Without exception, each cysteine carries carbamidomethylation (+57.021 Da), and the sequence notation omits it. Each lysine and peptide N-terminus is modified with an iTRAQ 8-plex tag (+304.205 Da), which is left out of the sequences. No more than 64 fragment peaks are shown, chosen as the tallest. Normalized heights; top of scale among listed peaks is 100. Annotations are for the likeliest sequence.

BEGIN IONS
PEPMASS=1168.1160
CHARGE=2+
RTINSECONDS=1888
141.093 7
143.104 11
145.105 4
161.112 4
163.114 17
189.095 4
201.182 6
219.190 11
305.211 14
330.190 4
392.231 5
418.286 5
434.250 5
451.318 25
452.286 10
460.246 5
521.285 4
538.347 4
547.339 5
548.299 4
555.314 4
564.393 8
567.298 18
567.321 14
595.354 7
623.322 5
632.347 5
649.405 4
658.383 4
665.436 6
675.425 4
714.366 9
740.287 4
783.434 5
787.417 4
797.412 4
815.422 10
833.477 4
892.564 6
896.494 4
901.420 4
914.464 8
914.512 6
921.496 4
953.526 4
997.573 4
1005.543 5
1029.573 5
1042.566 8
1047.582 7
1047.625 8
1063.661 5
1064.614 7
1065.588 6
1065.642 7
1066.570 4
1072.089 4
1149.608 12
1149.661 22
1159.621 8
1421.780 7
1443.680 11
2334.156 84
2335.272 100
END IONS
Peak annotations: 451.32 (y1) | 564.39 (y2) | 665.44 (y3) | 892.56 (y5) | 1064.61 (y7) | 1421.78 (y10) | 452.29 (b1) | 567.30 (b2) | 714.37 (b3) | 815.42 (b4) | 914.51 (b5) | 1042.57 (b6) | 1443.68 (b10) | 1047.58 (y7-NH3) | 797.41 (b4-H2O) | 896.49 (b5-H2O) | 787.42 (a4) | 1159.62 (parent-NH3++) | 305.21 (tag ion)
Leading candidate: FDFTVQNDGDQVTLK (prob. 99%)
Mods: only the fixed ones
Precursor error: -6.1 ppm
Explained intensity: 28%
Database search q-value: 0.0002
Measured neutral mass: 2334.217 Da

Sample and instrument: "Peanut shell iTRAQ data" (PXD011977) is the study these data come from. Sampled organism(s): Arachis hypogaea. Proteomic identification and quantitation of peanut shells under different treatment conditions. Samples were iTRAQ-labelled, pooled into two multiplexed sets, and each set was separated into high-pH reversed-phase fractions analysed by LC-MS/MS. Conditions of this sample: run type: fraction series; material: shell; extract: high-pH reversed-phase peptide fraction; itraq channels: mixed treatment conditions. Cleavage enzyme: trypsin. Acquired on TripleTOF 5600.